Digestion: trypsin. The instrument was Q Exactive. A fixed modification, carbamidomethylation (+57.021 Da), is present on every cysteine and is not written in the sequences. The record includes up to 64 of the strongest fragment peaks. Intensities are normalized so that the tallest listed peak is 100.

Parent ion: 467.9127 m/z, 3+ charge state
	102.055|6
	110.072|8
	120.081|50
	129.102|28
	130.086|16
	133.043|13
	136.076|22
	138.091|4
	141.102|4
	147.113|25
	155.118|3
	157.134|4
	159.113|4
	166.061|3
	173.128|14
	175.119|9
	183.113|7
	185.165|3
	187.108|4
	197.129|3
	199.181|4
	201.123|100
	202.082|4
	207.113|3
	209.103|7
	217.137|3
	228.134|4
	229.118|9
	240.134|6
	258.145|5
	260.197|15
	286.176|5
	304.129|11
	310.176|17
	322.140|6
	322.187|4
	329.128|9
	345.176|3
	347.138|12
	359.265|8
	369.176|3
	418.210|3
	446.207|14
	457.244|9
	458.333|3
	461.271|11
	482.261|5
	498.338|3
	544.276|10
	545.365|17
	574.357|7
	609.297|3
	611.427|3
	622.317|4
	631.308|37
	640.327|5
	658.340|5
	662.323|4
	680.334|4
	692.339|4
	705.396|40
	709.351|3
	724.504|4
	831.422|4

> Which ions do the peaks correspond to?
147.11 y1
310.18 y2
457.24 y3
544.28 y4
631.31 y5
831.42 y7
258.15 b2
658.34 b6
129.10 y1-H2O
130.09 y1-NH3
240.13 b2-H2O
369.18 b3-H2O
482.26 b4-H2O
640.33 b6-H2O
102.06 a1
304.13 int. SSF-H2O
322.14 int. SSF
120.08 Imm-F
136.08 Imm-Y

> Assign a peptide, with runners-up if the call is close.
EKELASISSFYK
Probability correct: 99%
Lower-ranked matches: nothing close
Probable co-eluting peptide: DLCSVVIK (2+), giving b2 229.12, y2 260.20, y3 359.27, y4 458.33, y5 545.37, y6 705.40